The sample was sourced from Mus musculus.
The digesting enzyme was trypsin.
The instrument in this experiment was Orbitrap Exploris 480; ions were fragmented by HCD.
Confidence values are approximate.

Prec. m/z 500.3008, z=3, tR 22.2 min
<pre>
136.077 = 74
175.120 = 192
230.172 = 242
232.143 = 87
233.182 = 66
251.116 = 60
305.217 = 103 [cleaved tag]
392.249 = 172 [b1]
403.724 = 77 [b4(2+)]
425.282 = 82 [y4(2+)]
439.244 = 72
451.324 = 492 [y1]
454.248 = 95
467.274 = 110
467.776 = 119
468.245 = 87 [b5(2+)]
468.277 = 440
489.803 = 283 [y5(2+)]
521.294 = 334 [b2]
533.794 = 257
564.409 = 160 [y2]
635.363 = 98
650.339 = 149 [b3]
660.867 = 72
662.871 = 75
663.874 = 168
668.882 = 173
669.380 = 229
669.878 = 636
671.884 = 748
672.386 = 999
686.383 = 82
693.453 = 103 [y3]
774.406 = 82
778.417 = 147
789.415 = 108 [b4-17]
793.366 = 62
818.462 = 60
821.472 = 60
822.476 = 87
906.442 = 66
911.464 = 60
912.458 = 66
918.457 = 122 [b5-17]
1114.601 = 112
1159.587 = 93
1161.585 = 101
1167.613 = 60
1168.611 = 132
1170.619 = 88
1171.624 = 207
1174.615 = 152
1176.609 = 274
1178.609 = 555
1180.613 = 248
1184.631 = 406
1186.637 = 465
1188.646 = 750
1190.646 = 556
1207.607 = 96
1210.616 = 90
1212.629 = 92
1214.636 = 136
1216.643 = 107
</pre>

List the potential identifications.
(tmtpro)-SEEREIK(tmtpro) (99%)